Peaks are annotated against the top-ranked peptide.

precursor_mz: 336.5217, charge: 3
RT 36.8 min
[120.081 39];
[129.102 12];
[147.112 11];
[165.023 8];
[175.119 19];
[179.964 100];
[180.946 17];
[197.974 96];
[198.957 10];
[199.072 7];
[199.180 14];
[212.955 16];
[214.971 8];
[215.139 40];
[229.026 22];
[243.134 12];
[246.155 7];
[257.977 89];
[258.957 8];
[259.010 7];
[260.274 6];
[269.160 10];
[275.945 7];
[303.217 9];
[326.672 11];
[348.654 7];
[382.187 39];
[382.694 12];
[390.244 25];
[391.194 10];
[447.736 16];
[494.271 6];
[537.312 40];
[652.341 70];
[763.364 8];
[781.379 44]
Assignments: 120.081 (Imm-F); 175.119 (y1); 199.180 (a2); 215.139 (int LE-CO); 243.134 (int LE); 269.160 (y4++); 326.672 (y5++); 382.187 (y6-H2O++); 390.244 (y3); 391.194 (y6++); 447.736 (y7++); 537.312 (y4); 652.341 (y5); 763.364 (y6-H2O); 781.379 (y6)
Putative peptide: ILEDFSKR
Confidence: 99%
Lower-ranked matches: none in contention
Modifications: none | Molecular formula: C45H74N12O14 | Calculated mass: 1006.5447 Da | Precursor mass error: -1.5 ppm | Explained intensity: 46% | Cleavages seen: 6 of 7 | Protein match: Superkiller complex protein 2 (SKIC2, Q15477) | Observed mass: 1006.543 Da | Residues whose order the peaks leave open: S6-K7

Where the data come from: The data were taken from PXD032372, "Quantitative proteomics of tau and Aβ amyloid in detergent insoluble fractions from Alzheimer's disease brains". The sample was sourced from Homo sapiens. Sample details: material: frontal cortex; clinical group: Alzheimer's disease. Digestion of the proteins employed trypsin. Instrument and fragmentation method: Orbitrap Eclipse, HCD.